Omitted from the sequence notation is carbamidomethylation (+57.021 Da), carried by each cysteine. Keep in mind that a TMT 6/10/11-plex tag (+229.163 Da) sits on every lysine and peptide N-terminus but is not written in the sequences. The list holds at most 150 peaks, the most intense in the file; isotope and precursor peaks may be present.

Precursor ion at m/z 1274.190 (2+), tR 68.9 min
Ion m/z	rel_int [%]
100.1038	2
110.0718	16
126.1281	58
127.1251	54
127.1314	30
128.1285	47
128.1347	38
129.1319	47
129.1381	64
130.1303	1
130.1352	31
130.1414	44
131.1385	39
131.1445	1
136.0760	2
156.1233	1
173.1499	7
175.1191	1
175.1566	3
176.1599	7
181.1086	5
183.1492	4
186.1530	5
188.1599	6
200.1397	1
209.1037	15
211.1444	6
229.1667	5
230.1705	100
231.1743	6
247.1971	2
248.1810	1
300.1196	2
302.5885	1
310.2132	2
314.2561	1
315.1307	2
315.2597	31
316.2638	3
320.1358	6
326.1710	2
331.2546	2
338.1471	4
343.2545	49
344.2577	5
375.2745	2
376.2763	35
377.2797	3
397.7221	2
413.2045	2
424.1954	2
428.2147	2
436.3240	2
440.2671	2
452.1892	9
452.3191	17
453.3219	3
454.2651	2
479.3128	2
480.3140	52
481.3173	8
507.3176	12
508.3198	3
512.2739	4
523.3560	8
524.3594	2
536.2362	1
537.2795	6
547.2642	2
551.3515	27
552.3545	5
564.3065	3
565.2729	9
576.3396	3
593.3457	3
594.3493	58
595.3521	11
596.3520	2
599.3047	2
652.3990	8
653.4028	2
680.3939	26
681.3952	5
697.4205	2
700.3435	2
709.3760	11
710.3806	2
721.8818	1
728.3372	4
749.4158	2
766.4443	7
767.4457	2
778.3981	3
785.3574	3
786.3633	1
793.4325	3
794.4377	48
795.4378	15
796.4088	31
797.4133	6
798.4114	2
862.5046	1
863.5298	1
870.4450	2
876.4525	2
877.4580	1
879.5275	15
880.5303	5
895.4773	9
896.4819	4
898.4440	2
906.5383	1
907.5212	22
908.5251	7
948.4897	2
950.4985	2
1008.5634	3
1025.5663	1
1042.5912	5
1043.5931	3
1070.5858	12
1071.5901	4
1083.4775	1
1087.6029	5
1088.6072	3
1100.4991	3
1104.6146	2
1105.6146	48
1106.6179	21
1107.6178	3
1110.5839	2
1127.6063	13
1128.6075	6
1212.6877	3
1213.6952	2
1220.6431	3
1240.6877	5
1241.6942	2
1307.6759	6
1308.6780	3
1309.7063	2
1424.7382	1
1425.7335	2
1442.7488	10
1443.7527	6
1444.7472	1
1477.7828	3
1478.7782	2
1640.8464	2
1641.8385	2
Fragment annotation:
mz,ion
376.2763,y1
507.3176,y2
594.3493,y3
709.3760,y4
796.4088,y5
895.4773,y6
1008.5634,y7
1105.6146,y8
1220.6431,y9
1307.6759,y10
1477.7828,y12
1640.8464,y13
343.2545,b1
480.3140,b2
551.3515,b3
680.3939,b4
794.4377,b5
907.5212,b6
1070.5858,b7
1127.6063,b8
1240.6877,b9
1442.7488,b11
721.8818,b11++
576.3396,y3-H2O
778.3981,y5-H2O
1087.6029,y8-H2O
1110.5839,b8-NH3
1309.7063,b10-H2O
1424.7382,b11-H2O
1425.7335,b11-NH3
315.2597,a1
452.3191,a2
523.3560,a3
652.3990,a4
766.4443,a5
879.5275,a6
1042.5912,a7
181.1086,internal HA-CO
183.1492,internal PL-CO
209.1037,internal HA
211.1444,internal PL
300.1196,internal SDP
310.2132,internal PLV
315.1307,internal AEN
320.1358,internal HAE-H2O
326.1710,internal DPL
338.1471,internal HAE
413.2045,internal ISDP
428.2147,internal AENL
452.1892,internal HAEN
512.2739,internal PLVSD
599.3047,internal PLVSDS
110.0718,imm. H
136.0760,imm. Y
230.1705,intact tag
126.1281,tag reporter
127.1251,tag reporter
127.1314,tag reporter
128.1285,tag reporter
128.1347,tag reporter
129.1319,tag reporter
129.1381,tag reporter
130.1303,tag reporter
130.1352,tag reporter
130.1414,tag reporter
131.1385,tag reporter
131.1445,tag reporter
231.1743,intact tag M+1
316.2638,a1 M+1
344.2577,b1 M+1
377.2797,y1 M+1
453.3219,a2 M+1
481.3173,b2 M+1
508.3198,y2 M+1
524.3594,a3 M+1
552.3545,b3 M+1
595.3521,y3 M+1
596.3520,y3 M+2
653.4028,a4 M+1
681.3952,b4 M+1
710.3806,y4 M+1
767.4457,a5 M+1
795.4378,b5 M+1
797.4133,y5 M+1
798.4114,y5 M+2
880.5303,a6 M+1
896.4819,y6 M+1
908.5251,b6 M+1
1043.5931,a7 M+1
1071.5901,b7 M+1
1088.6072,y8-H2O M+1
1106.6179,y8 M+1
1107.6178,y8 M+2
1128.6075,b8 M+1
1241.6942,b9 M+1
1308.6780,y10 M+1
1443.7527,b11 M+1
1444.7472,b11 M+2
1478.7782,y12 M+1
1641.8385,y13 M+1
Leading candidate: IHAENLYGISDPLVSDSMK
Probability correct: 0.99
PTMs: only the fixed ones
Matched intensity: 92%
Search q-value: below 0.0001
Order taken from the database: none

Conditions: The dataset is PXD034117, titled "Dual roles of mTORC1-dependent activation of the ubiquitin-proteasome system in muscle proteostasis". Sample species: Mus musculus. Cleavage enzyme: trypsin. Which instrument? Q Exactive HF.